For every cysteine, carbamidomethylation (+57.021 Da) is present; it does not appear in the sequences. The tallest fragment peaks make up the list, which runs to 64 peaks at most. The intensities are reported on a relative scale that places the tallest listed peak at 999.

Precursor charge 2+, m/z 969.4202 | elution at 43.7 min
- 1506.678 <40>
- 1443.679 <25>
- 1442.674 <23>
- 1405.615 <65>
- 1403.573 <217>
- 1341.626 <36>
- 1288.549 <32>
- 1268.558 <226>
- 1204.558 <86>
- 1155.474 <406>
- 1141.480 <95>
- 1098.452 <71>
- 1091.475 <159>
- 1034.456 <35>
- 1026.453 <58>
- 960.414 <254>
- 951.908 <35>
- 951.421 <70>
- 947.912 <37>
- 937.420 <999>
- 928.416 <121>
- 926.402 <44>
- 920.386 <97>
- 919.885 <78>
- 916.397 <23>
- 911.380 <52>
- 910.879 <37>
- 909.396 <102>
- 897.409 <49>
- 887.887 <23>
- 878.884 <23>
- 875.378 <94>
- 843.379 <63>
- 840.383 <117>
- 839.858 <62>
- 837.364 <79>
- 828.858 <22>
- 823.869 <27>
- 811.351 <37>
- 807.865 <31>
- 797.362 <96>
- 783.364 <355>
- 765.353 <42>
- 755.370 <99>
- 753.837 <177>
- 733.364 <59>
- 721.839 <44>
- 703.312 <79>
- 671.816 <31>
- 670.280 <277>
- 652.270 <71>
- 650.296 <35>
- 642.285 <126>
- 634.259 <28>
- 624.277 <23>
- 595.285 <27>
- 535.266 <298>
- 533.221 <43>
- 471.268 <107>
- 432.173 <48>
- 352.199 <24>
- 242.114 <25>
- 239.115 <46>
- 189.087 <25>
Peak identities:
* 535.266 = y4
* 650.296 = y5
* 797.362 = y6
* 1098.452 = y9
* 1155.474 = y10
* 1268.558 = y11
* 1405.615 = y12
* 703.312 = y12^2+
* 1506.678 = y13
* 753.837 = y13^2+
* 811.351 = y14^2+
* 839.858 = y15^2+
* 875.378 = y16^2+
* 189.087 = b2
* 432.173 = b5
* 533.221 = b6
* 670.280 = b7
* 783.364 = b8
* 840.383 = b9
* 897.409 = b10
* 1026.453 = b11
* 1141.480 = b12
* 1288.549 = b13
* 1403.573 = b14
* 837.364 = b16^2+
* 910.879 = b17^2+
* 471.268 = y4-CH4SO
* 733.364 = y6-CH4SO
* 1034.456 = y9-CH4SO
* 1091.475 = y10-CH4SO
* 1204.558 = y11-CH4SO
* 1341.626 = y12-CH4SO
* 1442.674 = y13-CH4SO
* 721.839 = y13-CH4SO^2+
* 807.865 = y15-CH4SO^2+
* 843.379 = y16-CH4SO^2+
* 242.114 = b3-H2O
* 652.270 = b7-H2O
* 765.353 = b8-H2O
* 642.285 = a7
* 755.370 = a8
* 937.420 = prec-CH4SO^2+
* 960.414 = prec-H2O^2+
* 239.115 = int(TH)
* 352.199 = int(THL)
* 911.380 = b17^2+ isotope
* 1443.679 = y13-CH4SO isotope
Candidate: STAGDTHLGGEDFDNRM[+15.9949]V
Confidence: 99%
Close rivals: none close
Mods: oxidation on M17
Elemental formula: C78H120N24O32S
Theoretical neutral mass: 1936.8221 Da
Precursor error: +1.9 ppm
Matched intensity: 87%
Backbone bonds with an ion: 15 of 17
Residues whose order the peaks leave open: S1-T2, N15-R16

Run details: organism=Homo sapiens. Experimental condition: clinical group: histologically normal; time: fetal; material: liver; extract: basic reversed-phase peptide fractionation; method: basic reversed-phase fractionation, LTQ Orbitrap Elite; fraction: 13. The method of fragmentation was HCD.